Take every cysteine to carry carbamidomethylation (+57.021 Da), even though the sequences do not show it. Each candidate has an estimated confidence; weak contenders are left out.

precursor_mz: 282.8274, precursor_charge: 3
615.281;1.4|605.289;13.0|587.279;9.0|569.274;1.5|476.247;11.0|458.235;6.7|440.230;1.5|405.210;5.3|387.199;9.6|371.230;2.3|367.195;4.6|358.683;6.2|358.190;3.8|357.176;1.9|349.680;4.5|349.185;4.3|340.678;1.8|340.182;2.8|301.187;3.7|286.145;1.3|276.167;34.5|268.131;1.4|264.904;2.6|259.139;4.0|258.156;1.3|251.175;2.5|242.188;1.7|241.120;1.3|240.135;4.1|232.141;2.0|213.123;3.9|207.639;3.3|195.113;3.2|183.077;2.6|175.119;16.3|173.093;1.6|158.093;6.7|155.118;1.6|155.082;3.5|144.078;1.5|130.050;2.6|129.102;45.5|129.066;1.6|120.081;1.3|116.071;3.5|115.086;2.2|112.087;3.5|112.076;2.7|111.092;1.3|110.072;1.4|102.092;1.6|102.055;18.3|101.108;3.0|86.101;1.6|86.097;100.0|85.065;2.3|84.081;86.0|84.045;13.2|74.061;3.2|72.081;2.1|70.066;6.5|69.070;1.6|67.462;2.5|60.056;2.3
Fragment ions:
y(1) +R: 175.119
y(2) +T: 276.167
y(3) +E: 405.210
y(4) +A: 476.247
y(5) +E: 605.289
y(6)^2 +K: 367.195
b(2) +LK: 242.188
b(3) +E: 371.230
y(1)-NH3: 158.093
y(2)-H2O: 258.156
y(2)-NH3: 259.139
y(3)-H2O: 387.199
y(4)-H2O: 458.235
y(5)-H2O: 587.279
y(6)-H2O^2: 358.190
y(6)-NH3^2: 358.683
b(4)-NH3^2: 213.123
T immonium: 74.061
E-H2O immonium: 84.045
K-NH3 immonium: 84.081
L/I immonium: 86.097
K immonium: 101.108
E immonium: 102.055
R-NH3 immonium: 112.087
ID: LKEAETR
ID confidence: high, 99%
Modifications: none | Formula: C35H63N11O13 | Precursor mass error: -0.4 ppm | Intensity explained: 73% | Backbone bonds with an ion: 6 of 6 | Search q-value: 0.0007 | Stretches of unproven order: none

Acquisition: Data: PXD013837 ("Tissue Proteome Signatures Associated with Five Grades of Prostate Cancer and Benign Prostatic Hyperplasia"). Sample organism: Homo sapiens. Sample conditions: material: prostate tissue; clinical group: benign prostatic hyperplasia. Enzyme used for proteolysis: trypsin. The instrument in this experiment was Q Exactive; ions were fragmented by HCD.